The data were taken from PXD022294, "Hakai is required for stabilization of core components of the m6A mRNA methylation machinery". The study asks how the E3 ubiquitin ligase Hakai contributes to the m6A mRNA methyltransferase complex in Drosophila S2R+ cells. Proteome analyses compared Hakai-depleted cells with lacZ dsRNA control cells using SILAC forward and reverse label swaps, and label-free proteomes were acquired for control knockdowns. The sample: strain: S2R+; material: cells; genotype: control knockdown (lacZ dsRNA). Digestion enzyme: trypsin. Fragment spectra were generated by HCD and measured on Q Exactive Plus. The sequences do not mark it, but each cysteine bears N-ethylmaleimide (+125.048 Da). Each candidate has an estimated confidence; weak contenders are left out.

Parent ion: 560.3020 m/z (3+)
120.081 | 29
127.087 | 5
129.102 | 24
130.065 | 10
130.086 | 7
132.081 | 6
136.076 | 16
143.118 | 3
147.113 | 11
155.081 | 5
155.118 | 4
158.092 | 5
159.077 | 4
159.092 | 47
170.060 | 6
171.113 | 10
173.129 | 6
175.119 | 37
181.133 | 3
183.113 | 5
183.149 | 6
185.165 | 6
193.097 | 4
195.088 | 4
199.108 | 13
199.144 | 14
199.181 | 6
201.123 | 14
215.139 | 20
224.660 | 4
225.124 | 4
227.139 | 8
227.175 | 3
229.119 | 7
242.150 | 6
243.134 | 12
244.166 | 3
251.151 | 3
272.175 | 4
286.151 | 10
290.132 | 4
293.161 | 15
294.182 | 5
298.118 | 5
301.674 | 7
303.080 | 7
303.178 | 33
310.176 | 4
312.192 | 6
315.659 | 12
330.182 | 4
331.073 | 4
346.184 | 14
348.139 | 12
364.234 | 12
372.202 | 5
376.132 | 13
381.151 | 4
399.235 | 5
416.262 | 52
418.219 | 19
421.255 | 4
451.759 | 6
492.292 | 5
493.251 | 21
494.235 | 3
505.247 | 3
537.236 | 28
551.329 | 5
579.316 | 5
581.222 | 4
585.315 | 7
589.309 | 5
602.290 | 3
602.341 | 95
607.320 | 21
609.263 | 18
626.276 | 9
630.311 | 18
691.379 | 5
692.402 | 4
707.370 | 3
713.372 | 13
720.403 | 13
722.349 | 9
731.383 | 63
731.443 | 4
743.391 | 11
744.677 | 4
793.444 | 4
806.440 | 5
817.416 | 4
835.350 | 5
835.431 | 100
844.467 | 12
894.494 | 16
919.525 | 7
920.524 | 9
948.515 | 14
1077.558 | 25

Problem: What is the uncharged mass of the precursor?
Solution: Result 1677.884 Da; calc: (m/z − 1.00728) × 3.

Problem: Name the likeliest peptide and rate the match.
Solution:
1. ILHGADLDIEWLQR, probability 0.99

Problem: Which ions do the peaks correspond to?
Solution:
158.092 y(1)-NH3
159.092 imm W
175.119 y(1)
195.088 internal HG
199.181 a(2)
201.123 internal DL-CO
215.139 internal IE-CO
225.124 internal IE-H2O
227.175 b(2)
229.119 internal DL
242.150 internal LQ
243.134 internal IE
251.151 internal LH
286.151 y(2)-NH3
293.161 y(4)-NH3^2
301.674 y(4)^2
303.178 y(2)
364.234 b(3)
381.151 internal HGAD
399.235 y(3)-NH3
416.262 y(3)
418.219 b(8)^2
421.255 b(4)
492.292 b(5)
585.315 y(4)-NH3
589.309 b(6)-H2O
602.341 y(4)
607.320 b(6)
713.372 y(5)-H2O
720.403 b(7)
731.383 y(5)
817.416 b(8)-H2O
835.431 b(8)
844.467 y(6)
920.524 a(9)
948.515 b(9)
1077.558 b(10)